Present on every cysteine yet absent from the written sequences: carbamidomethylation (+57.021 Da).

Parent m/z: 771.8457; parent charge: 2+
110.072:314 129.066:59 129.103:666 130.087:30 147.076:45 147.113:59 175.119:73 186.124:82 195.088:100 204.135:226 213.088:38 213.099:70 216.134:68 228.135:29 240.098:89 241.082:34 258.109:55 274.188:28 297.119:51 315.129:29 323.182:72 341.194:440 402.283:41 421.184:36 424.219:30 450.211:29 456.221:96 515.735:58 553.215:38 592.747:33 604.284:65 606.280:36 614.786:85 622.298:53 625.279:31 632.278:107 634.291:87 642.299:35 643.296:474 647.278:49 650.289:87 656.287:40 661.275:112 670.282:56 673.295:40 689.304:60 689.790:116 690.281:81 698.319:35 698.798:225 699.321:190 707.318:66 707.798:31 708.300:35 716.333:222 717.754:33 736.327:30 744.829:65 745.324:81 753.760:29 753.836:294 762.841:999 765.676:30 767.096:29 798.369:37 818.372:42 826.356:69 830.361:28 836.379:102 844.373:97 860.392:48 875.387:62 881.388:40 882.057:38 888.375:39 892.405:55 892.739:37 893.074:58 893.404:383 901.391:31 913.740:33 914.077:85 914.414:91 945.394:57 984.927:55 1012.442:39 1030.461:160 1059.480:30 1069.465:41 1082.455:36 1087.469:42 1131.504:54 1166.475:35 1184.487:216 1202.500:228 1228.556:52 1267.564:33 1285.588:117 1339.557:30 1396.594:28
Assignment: EQGPTHGHGWDHGK (0.99)
Modified residues: none
Theoretical neutral mass: 1541.6760 Da
Cleavages seen: 12 of 13
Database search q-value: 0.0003
Stretches of unproven order: E1-Q2
Ions assigned:
762.841: p-H2O++
129.103: y1-H2O
643.296: y12++
341.194: y3
893.404: y8
110.072: H immonium
1202.500: b11
204.135: y2
698.798: b13++
1184.487: b11-H2O
699.321: y6
1030.461: y9
1285.588: y12
689.790: b13-H2O++
661.275: b12-H2O++
632.278: b6-H2O
836.379: y7
195.088: int HG
844.373: b8
456.221: y4
240.098: b2-H2O
650.289: b6
634.291: y12-H2O++
614.786: y11++
186.124: y2-H2O
690.281: b7-NH3
323.182: y3-H2O
826.356: b8-H2O
707.318: b7
875.387: y8-H2O
689.304: b7-H2O
147.113: y1
515.735: y9++
670.282: b12++
258.109: b2
1131.504: y10
622.298: a6
1228.556: y11
297.119: b3-H2O
818.372: y7-H2O
1087.469: b10
1069.465: b10-H2O
1012.442: y9-H2O
642.299: y5
698.319: y13-H2O++
241.082: b2-NH3
1267.564: y12-H2O
592.747: b11-H2O++
901.391: b9
625.279: y5-NH3
1339.557: b12
130.087: y1-NH3
1059.480: a10
315.129: b3
1396.594: b13

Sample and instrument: The protease here was trypsin. Recorded on Q Exactive HF-X.